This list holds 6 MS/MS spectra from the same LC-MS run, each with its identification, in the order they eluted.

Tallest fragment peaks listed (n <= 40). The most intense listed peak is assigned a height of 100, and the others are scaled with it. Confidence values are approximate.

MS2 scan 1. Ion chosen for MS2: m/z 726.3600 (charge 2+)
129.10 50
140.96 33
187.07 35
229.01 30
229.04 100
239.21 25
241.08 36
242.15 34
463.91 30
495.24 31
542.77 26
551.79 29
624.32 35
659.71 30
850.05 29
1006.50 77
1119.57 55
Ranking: {"KREFTESQLQEG": 0.90}
Modifications: none | Precursor error: +0.2 ppm | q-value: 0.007 | Protein: Transgelin (TAGLN, Q01995) | Protein's organism: Homo sapiens
Fragment ions:
  187.07 y2-18
  495.24 b8-17(2+)
  551.79 b9-17(2+)
  624.32 b10(2+)
  1006.50 b8
  1119.57 b9

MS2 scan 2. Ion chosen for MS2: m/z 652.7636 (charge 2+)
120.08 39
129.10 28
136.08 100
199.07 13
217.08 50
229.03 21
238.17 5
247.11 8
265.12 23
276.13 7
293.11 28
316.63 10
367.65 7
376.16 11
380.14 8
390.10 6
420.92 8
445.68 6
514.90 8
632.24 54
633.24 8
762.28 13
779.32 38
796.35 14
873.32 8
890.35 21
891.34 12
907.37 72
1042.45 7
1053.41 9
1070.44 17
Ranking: {"KNC[Carbamidomethyl]NDFQYES": 0.90}
Modifications: carbamidomethylation on C3 | Precursor error: -1.0 ppm | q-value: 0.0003 | Protein: 14-3-3 protein eta (YWHAH, Q04917) | Protein's organism: Homo sapiens
Fragment ions:
  120.08 imm F
  136.08 imm Y
  217.08 y2-18
  265.12 int(YE-28)
  276.13 int(FQ)
  293.11 int(YE)
  316.63 b5(2+)
  380.14 y3-18
  445.68 b7-17(2+)
  632.24 b5
  762.28 b6-17
  779.32 b6
  890.35 b7-17
  907.37 b7
  1042.45 a8
  1053.41 b8-17
  1070.44 b8

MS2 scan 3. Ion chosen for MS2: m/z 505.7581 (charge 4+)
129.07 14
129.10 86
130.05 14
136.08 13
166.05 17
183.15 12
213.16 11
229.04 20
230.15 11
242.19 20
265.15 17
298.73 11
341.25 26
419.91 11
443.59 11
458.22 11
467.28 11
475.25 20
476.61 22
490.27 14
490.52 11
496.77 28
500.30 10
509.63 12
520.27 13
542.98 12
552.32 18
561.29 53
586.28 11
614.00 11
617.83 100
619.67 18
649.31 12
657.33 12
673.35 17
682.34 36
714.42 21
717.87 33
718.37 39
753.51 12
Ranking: {"KEEAQAEIEQYRLQRE": 0.90}
Modifications: none | Precursor error: +0.6 ppm | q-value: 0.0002 | Protein: V-type proton ATPase subunit G 1 (ATP6V1G1, O75348) | Protein's organism: Homo sapiens
Fragment ions:
  130.05 y1-18
  136.08 imm Y
  230.15 a2
  458.22 b4
  496.77 y7(2+)
  561.29 y8(2+)
  586.28 b5
  617.83 y9(2+)
  657.33 b6
  673.35 y10-18(2+)
  682.34 y10(2+)
  717.87 y11(2+)
  718.37 y11(2+)+i

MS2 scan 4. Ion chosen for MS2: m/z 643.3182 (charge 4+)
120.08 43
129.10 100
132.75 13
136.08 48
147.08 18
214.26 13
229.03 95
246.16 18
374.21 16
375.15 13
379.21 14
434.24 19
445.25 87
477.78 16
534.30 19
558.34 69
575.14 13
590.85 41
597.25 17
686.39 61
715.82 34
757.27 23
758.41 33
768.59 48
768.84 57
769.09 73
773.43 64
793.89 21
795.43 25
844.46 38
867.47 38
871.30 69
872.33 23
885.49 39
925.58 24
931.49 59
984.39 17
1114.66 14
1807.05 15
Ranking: {"KLRLTVVDTPGYGDAINC[Carbamidomethyl]RDC[Carbamidomethyl]F": 0.90}
Modifications: carbamidomethylation on C18 and carbamidomethylation on C21 | Precursor error: +0.8 ppm | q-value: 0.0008 | Protein: Septin-2 (SEPTIN2, Q15019) | Protein's organism: Homo sapiens
Fragment ions:
  120.08 imm F
  136.08 imm Y
  590.85 b11(2+)
  597.25 y4
  757.27 y5
  758.41 b14(2+)
  871.30 y6
  872.33 y15-17(2+)
  925.58 b8
  984.39 y7

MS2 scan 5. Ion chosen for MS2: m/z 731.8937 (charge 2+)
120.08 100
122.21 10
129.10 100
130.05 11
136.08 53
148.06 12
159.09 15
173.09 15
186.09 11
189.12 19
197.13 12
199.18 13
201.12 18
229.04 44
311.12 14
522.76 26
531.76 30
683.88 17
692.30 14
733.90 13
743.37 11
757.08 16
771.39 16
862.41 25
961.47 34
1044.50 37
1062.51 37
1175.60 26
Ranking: {"KEASM[Oxidation]EGIVTIVGL": 0.90}
Modifications: oxidation on M5 | Precursor error: -1.4 ppm | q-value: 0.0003 | Protein: Neural cell adhesion molecule 1 (NCAM1, P13591) | Protein's organism: Homo sapiens
Fragment ions:
  189.12 y2
  522.76 b10-18(2+)
  531.76 b10(2+)
  692.30 b6
  862.41 b8
  961.47 b9
  1044.50 b10-18
  1062.51 b10
  1175.60 b11

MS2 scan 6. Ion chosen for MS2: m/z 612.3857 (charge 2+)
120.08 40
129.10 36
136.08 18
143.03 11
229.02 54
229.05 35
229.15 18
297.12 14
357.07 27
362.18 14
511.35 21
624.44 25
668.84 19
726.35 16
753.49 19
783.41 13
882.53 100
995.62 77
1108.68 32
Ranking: {"KGIVLLEELLP": 0.99}
Modifications: none | Precursor error: +2.6 ppm | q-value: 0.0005 | Protein: Mitochondrial fission 1 protein (FIS1, Q9Y3D6) | Protein's organism: Homo sapiens
Fragment ions:
  229.15 y2
  511.35 b5
  624.44 b6
  753.49 b7
  882.53 b8
  995.62 b9
  1108.68 b10

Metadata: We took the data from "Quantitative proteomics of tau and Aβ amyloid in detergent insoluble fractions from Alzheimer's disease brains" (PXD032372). organism=Homo sapiens. Conditions of this sample: material: frontal cortex; clinical group: Alzheimer's disease. Cleavage enzyme: Lys-N. Setup: Orbitrap Eclipse, HCD.